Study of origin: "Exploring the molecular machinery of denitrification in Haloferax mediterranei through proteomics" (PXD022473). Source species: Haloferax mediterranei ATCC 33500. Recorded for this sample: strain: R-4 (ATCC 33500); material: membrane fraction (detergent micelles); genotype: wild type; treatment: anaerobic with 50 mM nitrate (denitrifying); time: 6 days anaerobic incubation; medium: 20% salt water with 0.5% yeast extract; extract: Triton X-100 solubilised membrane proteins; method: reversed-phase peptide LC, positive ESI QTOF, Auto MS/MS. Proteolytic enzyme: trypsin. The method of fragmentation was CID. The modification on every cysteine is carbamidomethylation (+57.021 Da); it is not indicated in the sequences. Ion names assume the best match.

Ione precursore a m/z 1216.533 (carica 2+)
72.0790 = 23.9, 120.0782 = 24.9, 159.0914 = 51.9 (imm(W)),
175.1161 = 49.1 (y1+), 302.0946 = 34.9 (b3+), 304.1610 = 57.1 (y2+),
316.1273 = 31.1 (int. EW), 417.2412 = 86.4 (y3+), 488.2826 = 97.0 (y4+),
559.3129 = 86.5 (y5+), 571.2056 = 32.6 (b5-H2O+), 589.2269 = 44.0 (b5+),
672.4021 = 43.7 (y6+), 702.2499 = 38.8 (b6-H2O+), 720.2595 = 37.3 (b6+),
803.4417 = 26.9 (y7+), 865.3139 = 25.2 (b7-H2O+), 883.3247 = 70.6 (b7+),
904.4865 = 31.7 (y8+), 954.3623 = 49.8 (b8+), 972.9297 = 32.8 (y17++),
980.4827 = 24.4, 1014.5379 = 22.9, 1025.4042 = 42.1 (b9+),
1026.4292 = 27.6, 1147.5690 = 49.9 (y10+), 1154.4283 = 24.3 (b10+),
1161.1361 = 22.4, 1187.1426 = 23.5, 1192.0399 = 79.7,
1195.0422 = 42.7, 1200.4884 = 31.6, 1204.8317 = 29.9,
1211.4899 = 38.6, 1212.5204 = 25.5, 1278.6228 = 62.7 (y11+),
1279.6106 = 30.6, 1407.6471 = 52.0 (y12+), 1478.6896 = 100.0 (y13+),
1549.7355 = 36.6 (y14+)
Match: GDEWTMYAAEMNETMLAALER
Confidence: 99%
Alternatives: none in contention
Modifications: none; Formula: C103H158N26O36S3; Share of listed intensity explained: 74%; Bonds covered: 17 of 20; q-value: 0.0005; Species: Haloferax mediterranei; Neutral mass: 2431.051 Da; Residues the ladder does not order: G1-E3, N12-E13